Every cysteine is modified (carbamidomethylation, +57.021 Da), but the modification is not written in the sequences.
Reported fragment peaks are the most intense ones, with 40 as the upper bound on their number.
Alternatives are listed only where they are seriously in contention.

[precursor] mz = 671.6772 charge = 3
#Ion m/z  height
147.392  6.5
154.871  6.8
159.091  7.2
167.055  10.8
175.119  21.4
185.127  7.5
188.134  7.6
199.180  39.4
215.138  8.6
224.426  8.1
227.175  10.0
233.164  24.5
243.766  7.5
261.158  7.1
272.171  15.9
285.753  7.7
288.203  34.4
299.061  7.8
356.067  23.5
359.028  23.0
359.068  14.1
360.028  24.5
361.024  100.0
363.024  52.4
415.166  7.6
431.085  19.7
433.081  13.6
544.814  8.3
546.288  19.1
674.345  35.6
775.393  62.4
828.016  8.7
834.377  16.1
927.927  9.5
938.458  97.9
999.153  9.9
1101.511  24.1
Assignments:
mz,ion
938.46,y7
775.39,y6
199.18,a2
674.35,y5
288.20,y2
1101.51,y8
175.12,y1
546.29,y4
227.18,b2
185.13,int LA
Top candidate: LIELASDGLYYTQEEIR
Est. probability: 99%
Source protein: Hexosaminidase (SAMN05444388_10225, A0A1M5ICL6)
Taxon: Flavobacterium johnsoniae
Order not shown by the fragments: E3-L9

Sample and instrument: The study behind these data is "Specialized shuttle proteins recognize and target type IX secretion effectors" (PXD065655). Organism(s): Flavobacterium johnsoniae. Sample conditions: strain: CJ1827 (streptomycin-resistant derivative of ATCC 17061); material: cell lysate; medium: Casitone Yeast Extract (CYE); extract: anti-GFP co-immunoprecipitation after DSSO cross-linking. The peptides result from digestion with trypsin. Instrument: Q Exactive Plus. Charge deconvolution was applied to those fragments whose charge was readable.